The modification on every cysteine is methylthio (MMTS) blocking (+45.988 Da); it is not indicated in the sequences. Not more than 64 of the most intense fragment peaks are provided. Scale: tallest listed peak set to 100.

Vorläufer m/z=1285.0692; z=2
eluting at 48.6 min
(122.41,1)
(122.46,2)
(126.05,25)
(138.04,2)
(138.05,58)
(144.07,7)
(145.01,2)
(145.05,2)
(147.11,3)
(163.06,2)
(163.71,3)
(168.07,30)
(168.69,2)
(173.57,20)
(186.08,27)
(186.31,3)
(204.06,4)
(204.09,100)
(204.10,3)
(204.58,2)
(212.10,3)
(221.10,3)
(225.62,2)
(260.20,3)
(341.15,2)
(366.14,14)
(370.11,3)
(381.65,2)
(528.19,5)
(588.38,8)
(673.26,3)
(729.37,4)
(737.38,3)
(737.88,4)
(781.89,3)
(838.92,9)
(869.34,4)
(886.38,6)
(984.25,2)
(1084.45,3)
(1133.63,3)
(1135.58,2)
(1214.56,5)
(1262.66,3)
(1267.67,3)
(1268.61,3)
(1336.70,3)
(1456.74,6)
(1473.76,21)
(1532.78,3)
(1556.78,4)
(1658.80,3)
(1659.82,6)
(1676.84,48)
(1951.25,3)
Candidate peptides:
1. NPESNMN[+1095.3966]VSQIIK | 0.90
Modifications: an N-glycan of composition HexNAc3Hex3 on N7; Calculated monoisotopic mass: 2568.1259 Da; Bond coverage: 6 of 12; From protein: Lipase (Lipo1, F6WYC8); Position in protein: 26-38; Taxon: Mus musculus; Precursor neutral mass: 2568.124 Da; Order taken from the database: N1-P2, S4-M6, N7-V8, S9-I11
Annotation:
  138.05 oxonium HexNAc fragment
  144.07 oxonium HexNAc fragment
  147.11 y1
  168.07 oxonium HexNAc-2H2O
  186.08 oxonium HexNAc-H2O
  204.09 oxonium HexNAc
  212.10 b2
  260.20 y2
  341.15 b3
  366.14 oxonium HexHexNAc
  528.19 oxonium Hex2HexNAc
  588.38 y5
  673.26 b6
  737.38 Y0^2
  838.92 Y1^2
  869.34 b8-NH3
  886.38 b8
  1084.45 b10-NH3
  1214.56 b11
  1262.66 y11
  1473.76 Y0
  1676.84 Y1

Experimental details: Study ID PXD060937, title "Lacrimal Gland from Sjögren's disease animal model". The sample comes from Mus musculus. Experimental condition: material: lacrimal gland; strain: NOR/LtJ (NOD-derived); health: Sjögren's disease model (dry eye); time: 38 weeks of age; extract: urea lysate, S-Trap tryptic digest. The digesting enzyme was trypsin. Peptides were fragmented with HCD and the spectra were recorded on Orbitrap Fusion ETD.